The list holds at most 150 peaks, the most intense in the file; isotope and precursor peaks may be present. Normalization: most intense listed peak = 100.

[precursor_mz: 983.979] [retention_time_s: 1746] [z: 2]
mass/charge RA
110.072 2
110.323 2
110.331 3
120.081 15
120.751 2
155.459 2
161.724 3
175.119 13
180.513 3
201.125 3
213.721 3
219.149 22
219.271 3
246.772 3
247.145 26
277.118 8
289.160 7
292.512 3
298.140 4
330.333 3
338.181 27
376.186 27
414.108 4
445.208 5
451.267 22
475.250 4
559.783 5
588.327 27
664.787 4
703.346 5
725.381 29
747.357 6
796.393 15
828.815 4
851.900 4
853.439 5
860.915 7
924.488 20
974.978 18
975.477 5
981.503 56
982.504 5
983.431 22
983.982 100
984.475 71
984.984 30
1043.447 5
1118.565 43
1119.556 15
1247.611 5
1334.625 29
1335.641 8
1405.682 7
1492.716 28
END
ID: VFEVSASEHGAQHHIYR
Confidence: near certain
Monoisotopic mass: 1965.9446 Da
Explained intensity: 85%
Protein match: Transcriptional enhancer factor TEF-3 (TEAD4, Q15561)
Taxon: Homo sapiens
Measured neutral mass: 1965.943 Da
Peaks accounted for: Imm-H at 110.072; Imm-F at 120.081; y(1) at 175.119; a(2) at 219.149; b(2) at 247.145; internal FE at 277.118; y(2) at 338.181; b(3) at 376.186; y(3) at 451.267; b(4) at 475.250; y(9)^2 at 559.783; y(4) at 588.327; y(12)^2 at 703.346; y(5) at 725.381; y(14)^2 at 796.393; y(15)-18^2 at 851.900; y(6) at 853.439; y(15)^2 at 860.915; y(7) at 924.488; prec-18^2 at 974.978; prec-18^2+i at 975.477; y(8) at 981.503; y(8)+i at 982.504; prec^2 at 983.982; prec^2+i at 984.475; prec^2+2i at 984.984; y(9) at 1118.565; y(10) at 1247.611; y(11) at 1334.625; y(12) at 1405.682; y(13) at 1492.716

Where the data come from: The biological material was derived from Homo sapiens. Spectra were acquired by HCD fragmentation.